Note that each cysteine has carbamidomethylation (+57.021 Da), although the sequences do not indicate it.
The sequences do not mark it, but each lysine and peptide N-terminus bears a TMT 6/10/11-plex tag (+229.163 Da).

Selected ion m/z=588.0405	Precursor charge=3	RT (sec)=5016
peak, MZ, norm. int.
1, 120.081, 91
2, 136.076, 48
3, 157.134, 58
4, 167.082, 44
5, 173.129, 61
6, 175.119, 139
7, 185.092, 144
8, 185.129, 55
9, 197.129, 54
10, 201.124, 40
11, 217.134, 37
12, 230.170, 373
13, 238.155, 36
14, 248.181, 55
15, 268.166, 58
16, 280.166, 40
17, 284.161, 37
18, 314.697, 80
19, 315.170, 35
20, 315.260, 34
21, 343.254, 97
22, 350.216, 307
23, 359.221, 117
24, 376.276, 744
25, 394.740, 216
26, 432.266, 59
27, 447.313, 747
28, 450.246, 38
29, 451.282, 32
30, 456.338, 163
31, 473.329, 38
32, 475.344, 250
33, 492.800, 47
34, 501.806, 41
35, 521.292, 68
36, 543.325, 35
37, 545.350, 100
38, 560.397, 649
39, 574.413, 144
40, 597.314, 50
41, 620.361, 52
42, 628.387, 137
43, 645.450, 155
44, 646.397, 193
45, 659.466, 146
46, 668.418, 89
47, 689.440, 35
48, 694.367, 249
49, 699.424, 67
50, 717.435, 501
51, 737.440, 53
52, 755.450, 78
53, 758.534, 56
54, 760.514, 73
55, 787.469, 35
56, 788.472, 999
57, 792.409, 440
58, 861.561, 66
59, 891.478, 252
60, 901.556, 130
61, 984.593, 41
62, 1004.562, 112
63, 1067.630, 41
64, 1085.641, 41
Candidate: TTLTAAITTVLAK [confident]
Mods: only the fixed ones
Precursor error: -1.2 ppm
Share of listed intensity explained: 56%
Bond coverage: 11 of 12
Protein's organism: Synechococcus elongatus
Assigned peaks: 157.13 is internal AI-CO, 173.13 is internal TV-CO, 185.13 is internal AI, 201.12 is internal TV, 230.17 is cleaved tag, 376.28 is y1+, 432.27 is b2+, 447.31 is y2+, 545.35 is b3+, 560.40 is y3+, 628.39 is b4-H2O+, 646.40 is b4+, 659.47 is y4+, 689.44 is a5+, 699.42 is b5-H2O+, 717.44 is b5+, 760.51 is y5+, 788.47 is b6+, 861.56 is y6+, 901.56 is b7+, 984.59 is b8-H2O+, 1085.64 is b9-H2O+
Another precursor seems to contribute: IIPDSVTDPFFQR, charge 3, m/z 588.66; its peaks: 175.12 is y1+, 450.25 is y3+, 456.34 is b2+, 597.31 is y4+, 668.42 is b4+, 694.37 is y5+, 755.45 is b5+

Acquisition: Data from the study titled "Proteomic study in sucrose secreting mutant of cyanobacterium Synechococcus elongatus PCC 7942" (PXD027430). Taxon: Synechococcus elongatus PCC 7942 = FACHB-805. Sample conditions: strain: PCC 7942. Peptides were generated by digestion with trypsin. The mass spectrometer was Q Exactive HF.